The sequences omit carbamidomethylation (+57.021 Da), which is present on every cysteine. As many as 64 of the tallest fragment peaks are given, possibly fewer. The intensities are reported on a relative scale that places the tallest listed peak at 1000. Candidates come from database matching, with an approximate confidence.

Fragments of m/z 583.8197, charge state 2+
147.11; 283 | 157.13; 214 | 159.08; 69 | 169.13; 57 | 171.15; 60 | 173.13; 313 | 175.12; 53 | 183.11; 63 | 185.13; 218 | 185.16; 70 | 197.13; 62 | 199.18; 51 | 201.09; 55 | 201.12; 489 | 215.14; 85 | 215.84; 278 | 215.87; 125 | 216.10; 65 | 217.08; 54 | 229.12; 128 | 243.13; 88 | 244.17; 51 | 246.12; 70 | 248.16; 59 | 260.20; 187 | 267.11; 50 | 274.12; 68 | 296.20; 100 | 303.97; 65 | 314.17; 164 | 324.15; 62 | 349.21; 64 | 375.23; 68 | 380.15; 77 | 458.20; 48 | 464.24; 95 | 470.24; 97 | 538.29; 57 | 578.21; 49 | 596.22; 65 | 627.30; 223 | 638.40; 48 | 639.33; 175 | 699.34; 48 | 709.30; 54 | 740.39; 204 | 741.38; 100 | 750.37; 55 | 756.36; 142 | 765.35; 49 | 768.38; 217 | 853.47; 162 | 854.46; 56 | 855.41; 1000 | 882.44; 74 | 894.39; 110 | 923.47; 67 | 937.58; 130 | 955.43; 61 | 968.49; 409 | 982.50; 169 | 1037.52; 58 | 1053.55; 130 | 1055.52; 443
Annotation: [(147.11, "y1 +K"), (248.16, "y2 +T"), (349.21, "y3 +T"), (464.24, "y4 +D"), (627.30, "y5 +Y"), (740.39, "y6 +L"), (853.47, "y7 +L"), (982.50, "y8 +E"), (1053.55, "y9 +A"), (185.13, "b2 +LA"), (314.17, "b3 +E"), (157.13, "a2"), (380.15, "int YDT")]
Peptide call: LAELLYDTTK
Reliability: 0.99
Elemental formula: C53H87N11O18 | Calculated mass: 1165.6231 Da | Precursor error: +1.5 ppm | Matched intensity: 24% | Cleavages seen: 9 of 9 | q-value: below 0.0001 | Protein: Teneurin-4 (TENM4, A0A3Q1N0V2) | Residues the ladder does not order: none
Looks chimeric with: LSISETYDLK (2+, m/z 584.81): b2 201.12, y2 260.20, y3 375.23, y4 538.29, y6 768.38, y7 855.41, y8 968.49, y9 1055.52

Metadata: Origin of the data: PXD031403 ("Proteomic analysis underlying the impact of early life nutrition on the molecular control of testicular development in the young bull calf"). Sample species: Bos taurus. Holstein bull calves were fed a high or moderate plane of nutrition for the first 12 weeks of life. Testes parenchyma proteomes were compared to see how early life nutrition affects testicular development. Conditions of this sample: material: testes parenchyma. Digestion: trypsin. Instrument: Q Exactive; fragmentation: HCD.